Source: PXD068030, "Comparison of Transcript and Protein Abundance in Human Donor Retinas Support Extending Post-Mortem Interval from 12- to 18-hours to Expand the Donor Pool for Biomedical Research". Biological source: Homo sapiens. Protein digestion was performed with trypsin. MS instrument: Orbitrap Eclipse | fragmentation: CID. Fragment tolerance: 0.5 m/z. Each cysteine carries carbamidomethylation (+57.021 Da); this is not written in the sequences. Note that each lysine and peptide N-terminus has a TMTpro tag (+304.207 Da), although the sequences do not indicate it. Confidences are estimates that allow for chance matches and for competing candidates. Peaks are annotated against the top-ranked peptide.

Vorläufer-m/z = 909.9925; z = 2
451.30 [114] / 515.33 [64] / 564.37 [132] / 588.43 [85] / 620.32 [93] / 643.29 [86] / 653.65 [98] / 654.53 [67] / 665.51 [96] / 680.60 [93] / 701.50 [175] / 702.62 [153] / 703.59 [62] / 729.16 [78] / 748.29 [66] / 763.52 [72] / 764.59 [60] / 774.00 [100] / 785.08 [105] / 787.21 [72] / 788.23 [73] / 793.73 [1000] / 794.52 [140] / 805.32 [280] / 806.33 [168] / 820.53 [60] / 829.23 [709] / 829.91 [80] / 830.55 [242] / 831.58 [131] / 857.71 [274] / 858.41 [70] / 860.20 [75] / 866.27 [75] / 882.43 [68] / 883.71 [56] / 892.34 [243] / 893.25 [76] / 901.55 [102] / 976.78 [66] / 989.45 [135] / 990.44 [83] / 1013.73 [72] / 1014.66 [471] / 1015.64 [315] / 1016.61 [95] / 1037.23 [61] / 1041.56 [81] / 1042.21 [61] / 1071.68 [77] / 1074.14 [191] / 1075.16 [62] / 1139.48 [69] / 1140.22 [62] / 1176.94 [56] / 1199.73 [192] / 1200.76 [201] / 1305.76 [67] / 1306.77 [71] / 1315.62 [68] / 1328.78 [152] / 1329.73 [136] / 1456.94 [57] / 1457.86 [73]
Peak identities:
620.32 → y6
748.29 → y7 +Q
805.32 → y8 +G
989.45 → y10 +AL
1457.86 → y14
588.43 → b3 +GLL
701.50 → b4 +L
830.55 → b5 +E
901.55 → b6 +A
1014.66 → b7 +L
1071.68 → b8 +G
1199.73 → b9 +Q
1328.78 → b10 +E
1456.94 → b11 +Q
788.23 → y8-NH3
883.71 → b6-H2O
806.33 → y8 M+1
831.58 → b5 M+1
990.44 → y10 M+1
1015.64 → b7 M+1
1329.73 → b10 M+1
Top candidate: GLLLEALGQEQEAGS [99%]
Modifications: only the fixed ones | Elemental formula: C72[13C]7H132N18[15N]2O28 | Precursor mass error: +0.5 ppm | Matched intensity: 36% | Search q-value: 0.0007 | Protein: PRA1 family protein 2 (PRAF2, O60831) | Location: 164-178 | Species: Homo sapiens | Residues whose order the peaks leave open: E12-S15